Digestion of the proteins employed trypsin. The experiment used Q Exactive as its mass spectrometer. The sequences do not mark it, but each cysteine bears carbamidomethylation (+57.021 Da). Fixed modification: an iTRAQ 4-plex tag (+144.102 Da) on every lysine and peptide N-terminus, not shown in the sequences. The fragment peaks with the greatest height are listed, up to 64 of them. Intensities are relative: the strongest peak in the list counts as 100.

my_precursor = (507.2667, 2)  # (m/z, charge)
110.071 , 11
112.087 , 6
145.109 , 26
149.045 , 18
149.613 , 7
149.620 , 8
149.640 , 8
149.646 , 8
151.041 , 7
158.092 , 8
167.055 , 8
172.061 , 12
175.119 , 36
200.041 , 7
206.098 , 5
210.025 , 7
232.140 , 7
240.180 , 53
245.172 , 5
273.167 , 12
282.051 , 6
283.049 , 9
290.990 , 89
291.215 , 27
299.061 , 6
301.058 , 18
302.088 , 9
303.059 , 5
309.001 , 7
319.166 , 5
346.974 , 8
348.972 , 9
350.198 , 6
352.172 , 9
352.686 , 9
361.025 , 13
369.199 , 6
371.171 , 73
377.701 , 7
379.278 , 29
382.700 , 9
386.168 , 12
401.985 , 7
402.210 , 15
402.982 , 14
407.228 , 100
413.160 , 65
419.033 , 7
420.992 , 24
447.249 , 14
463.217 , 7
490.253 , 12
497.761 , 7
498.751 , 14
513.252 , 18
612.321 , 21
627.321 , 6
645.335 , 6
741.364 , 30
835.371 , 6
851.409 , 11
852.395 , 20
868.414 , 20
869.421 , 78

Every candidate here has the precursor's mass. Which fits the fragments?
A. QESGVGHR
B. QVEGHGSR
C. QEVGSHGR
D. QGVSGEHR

Choose C, QEVGSHGR.

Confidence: firm, 99%
Fragment assignments:
- 175.12: y1
- 232.14: y2
- 369.20: y3
- 513.25: y5
- 612.32: y6
- 741.36: y7
- 273.17: b1
- 402.21: b2
- 645.34: b5
- 158.09: y1-17
- 352.17: y3-17
- 627.32: b5-18
- 245.17: a1
- 498.75: parent-17^2
- 110.07: immonium H
- 112.09: immonium R-17
- 145.11: whole tag